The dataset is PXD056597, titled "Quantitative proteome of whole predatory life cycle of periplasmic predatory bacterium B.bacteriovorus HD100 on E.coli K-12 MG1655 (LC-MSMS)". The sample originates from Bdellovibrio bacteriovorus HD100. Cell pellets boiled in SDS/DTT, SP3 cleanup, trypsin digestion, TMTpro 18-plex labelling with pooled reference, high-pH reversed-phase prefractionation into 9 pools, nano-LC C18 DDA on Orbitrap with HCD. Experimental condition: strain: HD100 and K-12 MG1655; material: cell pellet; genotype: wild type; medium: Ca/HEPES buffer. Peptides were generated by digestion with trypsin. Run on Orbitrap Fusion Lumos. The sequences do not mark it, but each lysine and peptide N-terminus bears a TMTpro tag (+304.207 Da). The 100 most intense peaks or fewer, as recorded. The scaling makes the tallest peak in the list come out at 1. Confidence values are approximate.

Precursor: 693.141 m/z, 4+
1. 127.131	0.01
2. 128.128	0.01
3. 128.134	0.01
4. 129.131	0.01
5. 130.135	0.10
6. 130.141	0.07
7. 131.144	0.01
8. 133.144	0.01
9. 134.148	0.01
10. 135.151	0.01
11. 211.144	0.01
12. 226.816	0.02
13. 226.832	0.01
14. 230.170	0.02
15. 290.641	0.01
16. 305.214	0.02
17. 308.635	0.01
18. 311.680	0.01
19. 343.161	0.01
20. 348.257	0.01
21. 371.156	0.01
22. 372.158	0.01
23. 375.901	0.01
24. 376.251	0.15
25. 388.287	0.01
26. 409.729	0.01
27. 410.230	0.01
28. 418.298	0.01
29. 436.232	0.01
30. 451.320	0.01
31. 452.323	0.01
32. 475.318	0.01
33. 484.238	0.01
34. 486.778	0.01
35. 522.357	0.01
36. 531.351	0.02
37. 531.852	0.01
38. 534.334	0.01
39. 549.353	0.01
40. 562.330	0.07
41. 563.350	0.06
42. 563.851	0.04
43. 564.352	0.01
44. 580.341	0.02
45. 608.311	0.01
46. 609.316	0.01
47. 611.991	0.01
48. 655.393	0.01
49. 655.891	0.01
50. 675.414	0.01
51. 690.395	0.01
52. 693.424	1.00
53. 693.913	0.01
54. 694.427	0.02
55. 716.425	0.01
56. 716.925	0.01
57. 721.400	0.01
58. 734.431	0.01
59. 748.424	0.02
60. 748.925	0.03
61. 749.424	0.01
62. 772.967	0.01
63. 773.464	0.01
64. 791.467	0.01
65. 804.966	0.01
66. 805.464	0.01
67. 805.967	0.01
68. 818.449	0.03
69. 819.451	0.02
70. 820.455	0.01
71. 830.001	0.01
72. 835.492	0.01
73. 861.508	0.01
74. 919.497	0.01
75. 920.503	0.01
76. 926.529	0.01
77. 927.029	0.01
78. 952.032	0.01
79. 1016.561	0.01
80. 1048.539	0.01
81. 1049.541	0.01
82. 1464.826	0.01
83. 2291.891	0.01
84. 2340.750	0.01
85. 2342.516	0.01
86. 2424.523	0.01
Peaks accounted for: reporter ion 127.13, reporter ion 128.13, reporter ion 128.13, reporter ion 129.13, reporter ion 130.14, reporter ion 130.14, reporter ion 131.14, reporter ion 133.14, reporter ion 134.15, reporter ion 135.15, tag ion 305.21, PSGE internal 371.16, PSGE internal isotope 372.16, y7^2 409.73, y7^2 isotope 410.23, y3 436.23, b2 475.32, PSGEI internal 484.24, b5^2 563.35, b5^2 isotope 563.85, b5^2 2nd isotope 564.35, y5 608.31, y5 isotope 609.32, b7^2 655.39, b7^2 isotope 655.89, y6 721.40, b9^2 748.42, b9^2 isotope 748.93, b9^2 2nd isotope 749.42, b10^2 804.97, b10^2 isotope 805.46, b10^2 2nd isotope 805.97, y7 818.45, y7 isotope 819.45, y7 2nd isotope 820.46, b11^2 861.51, y8 919.50, y8 isotope 920.50, b14-17^2 1016.56, y9 1048.54, y9 isotope 1049.54
Candidate sequences:
1. GLM[Oxidation]AKPSGEIIETPITANFR - near certain
PTMs: oxidation on M3 | Calculated monoisotopic mass: 2768.5392 Da | Matched intensity: 30% | Bond coverage: 11 of 19 | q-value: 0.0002 | Source protein: DNA-directed RNA polymerase subunit beta' (rpoC, Q6MJ10) | Protein's organism: Bdellovibrio bacteriovorus | Observed mass: 2768.535 Da | Residues the ladder does not order: G1-L2, M3-K5, P6-S7, G8-E9, T16-A17, N18-R20